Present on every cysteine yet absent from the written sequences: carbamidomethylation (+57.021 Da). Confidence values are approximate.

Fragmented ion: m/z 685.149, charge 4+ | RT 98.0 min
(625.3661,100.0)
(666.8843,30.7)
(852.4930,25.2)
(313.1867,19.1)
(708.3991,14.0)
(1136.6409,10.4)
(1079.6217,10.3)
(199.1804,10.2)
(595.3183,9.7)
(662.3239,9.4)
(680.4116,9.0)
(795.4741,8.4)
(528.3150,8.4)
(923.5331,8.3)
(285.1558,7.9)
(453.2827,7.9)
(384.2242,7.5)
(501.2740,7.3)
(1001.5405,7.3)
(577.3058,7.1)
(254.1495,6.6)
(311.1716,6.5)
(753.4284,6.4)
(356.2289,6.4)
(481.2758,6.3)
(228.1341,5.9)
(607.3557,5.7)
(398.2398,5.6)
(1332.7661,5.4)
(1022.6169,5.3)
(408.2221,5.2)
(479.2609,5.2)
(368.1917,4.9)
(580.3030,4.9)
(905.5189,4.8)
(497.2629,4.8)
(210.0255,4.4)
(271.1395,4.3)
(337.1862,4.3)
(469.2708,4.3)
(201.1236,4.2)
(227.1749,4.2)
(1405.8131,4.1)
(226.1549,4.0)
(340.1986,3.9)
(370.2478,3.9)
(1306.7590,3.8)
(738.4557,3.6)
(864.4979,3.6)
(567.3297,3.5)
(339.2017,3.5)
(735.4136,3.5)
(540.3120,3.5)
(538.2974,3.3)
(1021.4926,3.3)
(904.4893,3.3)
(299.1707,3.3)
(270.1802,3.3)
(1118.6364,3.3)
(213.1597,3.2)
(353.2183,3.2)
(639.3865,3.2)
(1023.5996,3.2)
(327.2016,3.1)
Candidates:
  GLVGAAGLGGLGVGGLGVPGVGGLGGIPPAAAAK	firm
Modifications: none; Elemental formula: C123H209N35O35; Bond coverage: 17 of 33; Precursor neutral mass: 2736.567 Da; Stretches of unproven order: G1-V3, G7-L8, L11-G12, V13-G14, L16-G17, P19-V21, G22-L24, P29-K34
Ion assignments:
528.3150 y6
625.3661 y7
313.1867 y7^2
738.4557 y8
795.4741 y9
852.4930 y10
540.3120 y13^2
1332.7661 y16
666.8843 y16^2
270.1802 b3
327.2016 b4
398.2398 b5
469.2708 b6
639.3865 b8
753.4284 b10
923.5331 b12
1079.6217 b14
1136.6409 b15
1306.7590 b17
1405.8131 b18
201.1236 y2-NH3
735.4136 b10-H2O
905.5189 b12-H2O
1118.6364 b15-H2O
370.2478 a5
213.1597 internal-LV
228.1341 internal-VGA
254.1495 internal-GVP
271.1395 internal-GVGG
285.1558 internal-GLGG
299.1707 internal-VGAA
311.1716 internal-GVPG
337.1862 internal-PPAA
353.2183 internal-VPGV
368.1917 internal-PGVGG
408.2221 internal-PPAAA
479.2609 internal-PPAAAA
481.2758 internal-PGVGGL

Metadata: The specimen is from Homo sapiens. Experimental condition: material: lung tissue; clinical group: adjacent non-malignant lung tissue; method: nanoLC-MS/MS, Q Exactive Plus, data-dependent, label-free. Fragmentation: HCD.